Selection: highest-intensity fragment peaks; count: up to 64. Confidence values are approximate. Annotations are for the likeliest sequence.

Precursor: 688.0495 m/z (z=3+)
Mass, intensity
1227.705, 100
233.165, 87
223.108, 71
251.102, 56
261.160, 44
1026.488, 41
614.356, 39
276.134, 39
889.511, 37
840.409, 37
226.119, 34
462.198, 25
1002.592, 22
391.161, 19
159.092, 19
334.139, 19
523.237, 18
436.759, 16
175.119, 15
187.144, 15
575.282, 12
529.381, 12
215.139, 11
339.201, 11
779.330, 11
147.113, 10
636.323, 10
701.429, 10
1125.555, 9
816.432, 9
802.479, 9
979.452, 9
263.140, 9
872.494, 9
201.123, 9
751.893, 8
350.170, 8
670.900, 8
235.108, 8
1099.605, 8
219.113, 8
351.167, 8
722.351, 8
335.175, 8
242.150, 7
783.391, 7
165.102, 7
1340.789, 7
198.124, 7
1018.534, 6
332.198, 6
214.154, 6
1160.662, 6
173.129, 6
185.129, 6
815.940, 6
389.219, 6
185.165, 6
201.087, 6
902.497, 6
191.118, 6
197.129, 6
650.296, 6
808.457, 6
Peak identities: y1 +K at 147.113; y4 +ILR at 529.381; y6 +GD at 701.429; y7 +T at 802.479; y8 +S at 889.511; y9 +I at 1002.592; y11 +PQ at 1227.705; y11++ at 614.356; y12 +I at 1340.789; y12++ at 670.900; y14++ +FQ at 808.457; b2 +LF at 261.160; b3 +A at 332.198; b6 +DFQ at 722.351; a2 at 233.165; int. FAD at 334.139; int. QIP at 339.201; int. FQI at 389.219; int. DFQ at 391.161; int. ADFQ at 462.198
Matches:
1. LFADFQIPQISTGDILRK | 0.99
Monoisotopic mass: 2061.1259 Da; Precursor mass error: +0.4 ppm; Explained intensity: 44%; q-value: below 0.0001; Measured neutral mass: 2061.127 Da; Residues whose order the peaks leave open: L1-F2, F5-Q6, P8-Q9, G13-D14, I15-R17

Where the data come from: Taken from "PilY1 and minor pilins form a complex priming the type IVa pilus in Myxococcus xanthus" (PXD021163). The sample analysed here came from Myxococcus xanthus DK 1622. Experimental condition: strain: DK1622 derivative. Protease: trypsin. MS instrument: Q Exactive.